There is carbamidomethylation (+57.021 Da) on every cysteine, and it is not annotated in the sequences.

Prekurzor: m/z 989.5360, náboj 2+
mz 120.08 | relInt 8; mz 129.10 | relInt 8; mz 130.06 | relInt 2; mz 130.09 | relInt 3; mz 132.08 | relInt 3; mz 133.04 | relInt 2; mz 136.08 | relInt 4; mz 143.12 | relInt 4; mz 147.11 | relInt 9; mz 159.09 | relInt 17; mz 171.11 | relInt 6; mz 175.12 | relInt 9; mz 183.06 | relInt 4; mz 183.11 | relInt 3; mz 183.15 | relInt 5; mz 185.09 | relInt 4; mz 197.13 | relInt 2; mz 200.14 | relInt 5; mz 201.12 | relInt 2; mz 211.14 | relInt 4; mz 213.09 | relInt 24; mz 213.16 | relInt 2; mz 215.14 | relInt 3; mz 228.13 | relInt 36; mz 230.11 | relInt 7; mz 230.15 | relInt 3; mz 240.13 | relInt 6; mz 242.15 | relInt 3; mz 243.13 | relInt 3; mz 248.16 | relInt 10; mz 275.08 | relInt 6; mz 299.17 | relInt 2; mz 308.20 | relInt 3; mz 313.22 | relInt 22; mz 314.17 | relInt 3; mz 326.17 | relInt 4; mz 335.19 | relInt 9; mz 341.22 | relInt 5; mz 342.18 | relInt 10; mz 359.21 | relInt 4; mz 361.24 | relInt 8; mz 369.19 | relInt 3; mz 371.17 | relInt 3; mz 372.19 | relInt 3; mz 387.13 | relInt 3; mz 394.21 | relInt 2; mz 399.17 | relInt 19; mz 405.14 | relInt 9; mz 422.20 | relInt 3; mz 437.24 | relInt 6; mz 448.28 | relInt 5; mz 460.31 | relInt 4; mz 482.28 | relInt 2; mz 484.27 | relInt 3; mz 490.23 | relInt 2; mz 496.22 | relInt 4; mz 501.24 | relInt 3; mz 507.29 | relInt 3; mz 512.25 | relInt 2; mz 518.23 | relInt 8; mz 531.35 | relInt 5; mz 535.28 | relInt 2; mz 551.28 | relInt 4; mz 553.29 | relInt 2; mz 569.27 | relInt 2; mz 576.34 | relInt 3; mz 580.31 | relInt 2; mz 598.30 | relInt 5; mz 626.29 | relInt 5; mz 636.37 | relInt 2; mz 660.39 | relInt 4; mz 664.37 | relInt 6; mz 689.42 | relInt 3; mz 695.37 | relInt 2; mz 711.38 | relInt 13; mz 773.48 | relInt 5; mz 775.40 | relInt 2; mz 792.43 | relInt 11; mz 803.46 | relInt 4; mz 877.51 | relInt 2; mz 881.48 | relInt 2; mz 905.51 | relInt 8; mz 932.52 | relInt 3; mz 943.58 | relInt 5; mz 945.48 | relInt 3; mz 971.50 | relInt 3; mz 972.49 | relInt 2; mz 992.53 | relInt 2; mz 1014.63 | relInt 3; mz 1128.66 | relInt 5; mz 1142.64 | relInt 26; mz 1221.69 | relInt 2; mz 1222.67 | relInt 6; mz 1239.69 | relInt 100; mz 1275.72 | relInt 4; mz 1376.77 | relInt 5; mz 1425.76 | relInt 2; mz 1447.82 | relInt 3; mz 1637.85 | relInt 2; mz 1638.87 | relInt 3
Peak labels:
  1239.69 y11
  228.13 b3
  1142.64 y10
  213.09 internal PD
  313.22 a4
  399.17 internal PDW
  159.09 Imm-W
  248.16 y2
  147.11 y1
  335.19 y3
  129.10 y1-H2O
  171.11 b2
  437.24 internal PPLE
  1222.67 y11-NH3
  664.37 internal PPLENL
  200.14 a3
  341.22 b4
  183.15 internal LP-CO
  448.28 y4
  803.46 y7
  185.09 internal PD-CO
  143.12 a2
  496.22 internal PDWP
  211.14 internal LP
  551.28 internal PPLEN
  326.17 internal LPD
  130.09 y1-NH3
  243.13 internal LE
  576.34 y5
  215.14 internal LE-CO
  689.42 y6
  230.15 y2-H2O
  242.15 internal LQ
  183.11 internal IS-H2O
  308.20 internal PPL
  695.37 internal PLENLQ
  1637.85 y14
  201.12 internal IS
  1221.69 y11-H2O
  553.29 b6
  512.25 internal LPDW
Possible identities:
- IGGLPDWPPLENLQISTK, 0.99
Formula: C91H144N22O27
Error: +0.2 ppm
Intensity explained: 61%

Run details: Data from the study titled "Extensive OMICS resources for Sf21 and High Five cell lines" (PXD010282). Species listed for the study: Spodoptera frugiperda and Trichoplusia ni. The sample was digested using trypsin. Processing: isotope clusters collapsed and converted to charge 1; other peaks left as measured.